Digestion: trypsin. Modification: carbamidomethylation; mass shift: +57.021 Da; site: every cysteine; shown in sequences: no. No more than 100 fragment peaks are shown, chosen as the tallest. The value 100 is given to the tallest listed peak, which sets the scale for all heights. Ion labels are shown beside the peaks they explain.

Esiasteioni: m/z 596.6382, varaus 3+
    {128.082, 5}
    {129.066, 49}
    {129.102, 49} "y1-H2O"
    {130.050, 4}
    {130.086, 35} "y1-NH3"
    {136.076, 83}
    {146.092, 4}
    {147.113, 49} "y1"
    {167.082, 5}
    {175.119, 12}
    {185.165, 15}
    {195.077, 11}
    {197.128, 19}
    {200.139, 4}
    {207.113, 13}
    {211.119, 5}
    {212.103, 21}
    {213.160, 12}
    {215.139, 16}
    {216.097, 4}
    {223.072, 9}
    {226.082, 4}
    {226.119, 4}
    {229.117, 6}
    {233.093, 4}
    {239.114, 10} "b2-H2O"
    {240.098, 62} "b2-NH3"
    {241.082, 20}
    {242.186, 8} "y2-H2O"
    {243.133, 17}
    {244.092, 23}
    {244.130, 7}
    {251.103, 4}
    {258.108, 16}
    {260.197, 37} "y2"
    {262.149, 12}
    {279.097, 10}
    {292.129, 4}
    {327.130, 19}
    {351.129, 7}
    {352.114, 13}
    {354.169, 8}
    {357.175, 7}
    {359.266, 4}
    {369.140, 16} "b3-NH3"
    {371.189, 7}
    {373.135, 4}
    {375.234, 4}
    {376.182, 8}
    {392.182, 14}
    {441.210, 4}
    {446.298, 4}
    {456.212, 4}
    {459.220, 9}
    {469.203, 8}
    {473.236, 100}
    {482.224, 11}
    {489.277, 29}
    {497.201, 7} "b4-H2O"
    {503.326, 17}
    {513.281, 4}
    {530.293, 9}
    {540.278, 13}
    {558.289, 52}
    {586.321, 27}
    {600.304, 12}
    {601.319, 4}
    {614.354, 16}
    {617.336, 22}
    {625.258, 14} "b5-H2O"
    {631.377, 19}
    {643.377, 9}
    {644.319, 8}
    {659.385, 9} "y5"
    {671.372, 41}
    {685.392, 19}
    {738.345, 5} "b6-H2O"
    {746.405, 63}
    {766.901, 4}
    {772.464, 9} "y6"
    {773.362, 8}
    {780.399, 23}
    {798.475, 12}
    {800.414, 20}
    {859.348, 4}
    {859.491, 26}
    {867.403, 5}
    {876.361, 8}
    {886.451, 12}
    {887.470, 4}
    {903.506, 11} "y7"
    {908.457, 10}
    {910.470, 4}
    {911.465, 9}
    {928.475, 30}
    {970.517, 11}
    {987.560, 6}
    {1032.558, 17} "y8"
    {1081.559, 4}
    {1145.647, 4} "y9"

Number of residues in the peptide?
Number of residues: 14.

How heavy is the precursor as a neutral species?
From (m/z − 1.00728) × 3 we get 1786.893 Da.

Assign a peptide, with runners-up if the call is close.
QQEEQLEMLRNELK
Match confidence: 0.99
Apparently also in the isolation window: YDILNEEQYQNISR/3 at m/z 595.62, with y1 175.119, y2 262.149, b2 279.097, y3 375.234, b3 392.182, y4 489.277, y5 617.336, y6 780.399, y7 908.457